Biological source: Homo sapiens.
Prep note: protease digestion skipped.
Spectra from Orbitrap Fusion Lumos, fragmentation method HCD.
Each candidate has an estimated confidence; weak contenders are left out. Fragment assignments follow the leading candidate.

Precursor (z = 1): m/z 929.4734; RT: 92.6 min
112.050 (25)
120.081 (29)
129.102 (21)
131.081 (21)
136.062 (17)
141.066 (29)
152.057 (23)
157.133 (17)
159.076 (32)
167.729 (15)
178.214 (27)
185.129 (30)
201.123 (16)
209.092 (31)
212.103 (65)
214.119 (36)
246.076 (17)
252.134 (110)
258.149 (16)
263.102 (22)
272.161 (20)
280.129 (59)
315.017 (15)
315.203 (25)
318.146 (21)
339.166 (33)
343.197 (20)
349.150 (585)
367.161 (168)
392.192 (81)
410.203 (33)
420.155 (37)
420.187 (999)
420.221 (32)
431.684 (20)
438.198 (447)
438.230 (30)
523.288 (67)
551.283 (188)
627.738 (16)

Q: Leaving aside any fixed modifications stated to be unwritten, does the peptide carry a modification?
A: Yes, the peptide is modified: cyclisation to pyroglutamate on the N-terminus.

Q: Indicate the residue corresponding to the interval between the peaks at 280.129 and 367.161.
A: The gap is 87.032, which matches serine (S), residue mass 87.032.

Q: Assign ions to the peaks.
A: 209.092 (b2), 280.129 (b3), 367.161 (b4), 438.198 (b5), 551.283 (b6), 349.150 (b4-H2O), 420.187 (b5-H2O), 252.134 (a3), 339.166 (a4), 410.203 (a5), 523.288 (a6), 131.081 (AS-CO internal), 141.066 (AS-H2O internal), 157.133 (AI-CO internal), 159.076 (AS internal), 185.129 (AI internal), 214.119 (VN internal), 272.161 (SAI internal), 343.197 (ASAI internal), 120.081 (immonium F)

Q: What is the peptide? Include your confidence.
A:
#1 (-17.03)-QPASAIVNF (0.99)

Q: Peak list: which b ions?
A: b2, b3, b4, b5 and b6.

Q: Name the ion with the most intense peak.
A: m/z 420.187, ion b5-H2O, the first 5 residues (QPASA), charge 1+ after loss of water.

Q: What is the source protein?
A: Tensin-1 (TNS1, Q9HBL0), residues 1819 to 1827; number of other genes with the same peptide: 1.